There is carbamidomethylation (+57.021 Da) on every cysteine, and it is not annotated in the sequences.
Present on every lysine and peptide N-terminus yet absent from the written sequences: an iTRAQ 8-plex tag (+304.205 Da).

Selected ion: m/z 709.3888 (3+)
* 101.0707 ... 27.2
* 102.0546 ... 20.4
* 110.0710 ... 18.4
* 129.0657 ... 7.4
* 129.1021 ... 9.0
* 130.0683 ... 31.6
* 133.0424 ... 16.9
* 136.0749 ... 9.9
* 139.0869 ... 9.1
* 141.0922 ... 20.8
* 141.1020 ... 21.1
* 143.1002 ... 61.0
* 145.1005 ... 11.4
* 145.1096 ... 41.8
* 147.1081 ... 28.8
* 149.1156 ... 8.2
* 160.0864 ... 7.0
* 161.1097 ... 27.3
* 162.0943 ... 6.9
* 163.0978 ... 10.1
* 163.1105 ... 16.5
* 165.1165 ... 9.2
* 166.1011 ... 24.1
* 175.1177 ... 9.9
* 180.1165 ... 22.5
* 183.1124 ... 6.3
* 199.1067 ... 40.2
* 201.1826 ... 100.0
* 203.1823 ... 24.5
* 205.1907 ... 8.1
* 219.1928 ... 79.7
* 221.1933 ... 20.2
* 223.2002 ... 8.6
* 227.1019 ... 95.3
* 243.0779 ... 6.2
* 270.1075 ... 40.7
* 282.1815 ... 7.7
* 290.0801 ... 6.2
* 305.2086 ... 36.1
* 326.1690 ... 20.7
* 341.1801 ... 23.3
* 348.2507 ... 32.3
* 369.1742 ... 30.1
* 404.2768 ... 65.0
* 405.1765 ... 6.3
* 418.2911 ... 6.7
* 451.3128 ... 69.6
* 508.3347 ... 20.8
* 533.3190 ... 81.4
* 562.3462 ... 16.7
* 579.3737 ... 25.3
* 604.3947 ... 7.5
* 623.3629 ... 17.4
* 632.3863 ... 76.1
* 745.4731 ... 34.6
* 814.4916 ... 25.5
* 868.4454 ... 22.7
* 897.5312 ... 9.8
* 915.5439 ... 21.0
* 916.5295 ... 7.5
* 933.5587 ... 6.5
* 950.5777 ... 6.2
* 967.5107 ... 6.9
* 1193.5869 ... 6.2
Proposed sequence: VEVISTPEVCEQK (almost certain)
Modifications: only the fixed ones | Intensity explained: 37% | Neutral mass: 2125.145 Da
Explained peaks: 101.0707 imm Q, 102.0546 imm E, 133.0424 imm C(cam), 305.2086 whole tag, 326.1690 int(PEV), 404.2768 b1, 451.3128 y1, 533.3190 b2, 562.3462 y2-NH3, 579.3737 y2, 604.3947 a3, 632.3863 b3, 745.4731 b4, 814.4916 b5-H2O, 868.4454 y4, 915.5439 b6-H2O, 933.5587 b6, 967.5107 y5, 1193.5869 y7

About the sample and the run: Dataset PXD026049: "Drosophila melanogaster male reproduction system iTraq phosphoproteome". Source organism: Drosophila melanogaster. Recorded for this sample: material: male reproductive system (testis, accessory gland, ejaculatory duct, ejaculatory bulb); extract: TiO2 phosphopeptide enrichment; mixed conditions: Wolbachia wMel-infected and uninfected males, 3 replicates each. The protease used was trypsin. Peptides were fragmented with HCD and the spectra were recorded on Q Exactive HF.